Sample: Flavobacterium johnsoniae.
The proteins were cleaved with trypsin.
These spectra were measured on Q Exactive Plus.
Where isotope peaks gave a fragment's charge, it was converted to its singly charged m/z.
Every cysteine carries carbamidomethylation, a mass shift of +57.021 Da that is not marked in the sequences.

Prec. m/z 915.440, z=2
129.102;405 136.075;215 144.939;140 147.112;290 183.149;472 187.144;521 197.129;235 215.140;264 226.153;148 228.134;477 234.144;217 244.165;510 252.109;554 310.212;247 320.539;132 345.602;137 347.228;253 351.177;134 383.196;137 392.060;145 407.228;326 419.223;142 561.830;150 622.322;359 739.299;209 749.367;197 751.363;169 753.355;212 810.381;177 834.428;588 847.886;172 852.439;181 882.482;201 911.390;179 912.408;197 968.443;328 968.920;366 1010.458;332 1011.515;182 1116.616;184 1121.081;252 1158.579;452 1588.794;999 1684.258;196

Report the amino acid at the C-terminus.
K (lysine).

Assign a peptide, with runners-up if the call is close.
INNSNEFEFINTYPK
Probability correct: 0.99

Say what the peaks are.
y(1) 147.11, y(2) 244.17, y(3) 407.23, y(5) 622.32, y(8) 1011.52, y(9) 1158.58, b(2) 228.13, y(1)-H2O 129.10, y(2)-H2O 226.15, imm Y 136.08

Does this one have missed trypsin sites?
None present.

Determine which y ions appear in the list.
y1, y2, y3, y5, y8 and y9.